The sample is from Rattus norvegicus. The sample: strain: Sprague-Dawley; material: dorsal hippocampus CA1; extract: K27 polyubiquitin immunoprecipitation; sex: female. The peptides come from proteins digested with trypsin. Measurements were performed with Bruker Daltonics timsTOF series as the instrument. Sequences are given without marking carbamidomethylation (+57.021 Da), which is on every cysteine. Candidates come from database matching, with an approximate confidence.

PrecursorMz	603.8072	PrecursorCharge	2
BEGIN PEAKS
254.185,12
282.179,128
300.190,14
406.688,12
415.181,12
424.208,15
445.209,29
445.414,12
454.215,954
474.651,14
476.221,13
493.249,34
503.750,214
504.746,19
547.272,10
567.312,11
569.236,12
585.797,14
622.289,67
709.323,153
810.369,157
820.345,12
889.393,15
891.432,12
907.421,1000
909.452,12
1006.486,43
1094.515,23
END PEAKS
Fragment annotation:
y3+ 493.249
y4+ 622.289
y5+ 709.323
y6+ 810.369
y7+ 907.421
y7++ 454.215
y8+ 1006.486
y8++ 503.750
b3+ 300.190
y3-NH3+ 476.221
y7-H2O++ 445.209
b3-H2O+ 282.179
b6-H2O+ 567.312
internal PTSE 415.181
Proposed sequence: LSVPTSEW[+3.9949]QR
Est. probability: 0.85
Next best: none in contention
Mods: oxidation to kynurenine on W8; Formula: C52H83N15O18; Precursor mass error: -3.5 ppm; Intensity explained: 94%; Bonds covered: 6 of 9; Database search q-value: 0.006